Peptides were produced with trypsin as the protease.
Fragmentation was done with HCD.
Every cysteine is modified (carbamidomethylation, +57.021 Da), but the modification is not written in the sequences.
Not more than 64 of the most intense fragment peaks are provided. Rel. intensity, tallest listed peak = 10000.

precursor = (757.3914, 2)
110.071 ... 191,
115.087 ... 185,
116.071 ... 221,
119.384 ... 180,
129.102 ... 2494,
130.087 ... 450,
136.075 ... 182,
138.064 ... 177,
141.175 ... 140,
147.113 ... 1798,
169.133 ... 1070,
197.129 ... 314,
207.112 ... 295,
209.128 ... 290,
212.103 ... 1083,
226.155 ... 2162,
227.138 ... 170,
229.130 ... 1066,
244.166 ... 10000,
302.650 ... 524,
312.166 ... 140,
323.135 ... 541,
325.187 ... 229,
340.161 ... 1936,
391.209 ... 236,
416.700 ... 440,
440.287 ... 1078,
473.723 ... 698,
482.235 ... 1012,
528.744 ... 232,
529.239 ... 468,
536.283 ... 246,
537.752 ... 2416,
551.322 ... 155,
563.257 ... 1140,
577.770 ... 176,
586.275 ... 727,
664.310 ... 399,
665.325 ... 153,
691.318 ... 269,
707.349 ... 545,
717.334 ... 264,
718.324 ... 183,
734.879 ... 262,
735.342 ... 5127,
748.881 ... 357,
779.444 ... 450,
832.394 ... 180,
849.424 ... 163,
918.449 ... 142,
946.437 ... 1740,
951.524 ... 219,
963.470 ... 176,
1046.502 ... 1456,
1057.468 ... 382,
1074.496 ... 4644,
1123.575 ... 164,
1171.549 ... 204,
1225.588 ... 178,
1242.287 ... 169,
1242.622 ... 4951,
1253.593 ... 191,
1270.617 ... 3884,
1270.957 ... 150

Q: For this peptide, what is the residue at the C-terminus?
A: It is lysine (K).

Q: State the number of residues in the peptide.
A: Number of residues: 14.

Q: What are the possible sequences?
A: AYRGDTAPNQPVPK [0.99]

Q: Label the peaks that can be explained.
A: {"y2": 244.166, "b7": 735.342, "a12": 1242.622, "b10": 1074.496, "b12": 1270.617, "y1-18": 129.102, "b10^2": 537.752, "y2-18": 226.155, "int(PNQ)": 340.161, "y1": 147.113, "b9": 946.437, "a10": 1046.502, "b5": 563.257, "int(PN)": 212.103, "y4": 440.287, "int(PV-28)": 169.133, "b11^2": 586.275, "b9^2": 473.723, "a7": 707.349, "b10-17^2": 529.239, "y1-17": 130.087, "y7": 779.444, "b8^2": 416.700, "b6": 664.310, "b10-17": 1057.468, "prec-17^2": 748.881, "int(PV)": 197.129, "a2": 207.112, "b7-18": 717.334, "int(PNQPV)": 536.283, "b3": 391.209, "b10-18^2": 528.744, "int(QPV)": 325.187, "y9": 951.524, "b11": 1171.549, "b12-17": 1253.593, "immonium Y": 136.075, "b8": 832.394, "b11-17^2": 577.770, "y2-17": 227.138, "y11": 1123.575, "y5-17": 551.322, "a9": 918.449}

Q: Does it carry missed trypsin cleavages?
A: 1 skipped, after R3.

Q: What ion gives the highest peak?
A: Peak m/z 244.166 -> y2: the last 2 residues (PK), charge 1+.

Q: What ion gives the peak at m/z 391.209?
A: Assignment for m/z 391.209: b3, i.e. the first 3 residues (AYR), charge 1+.

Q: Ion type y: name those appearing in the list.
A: y1, y2, y4, y7, y9 and y11.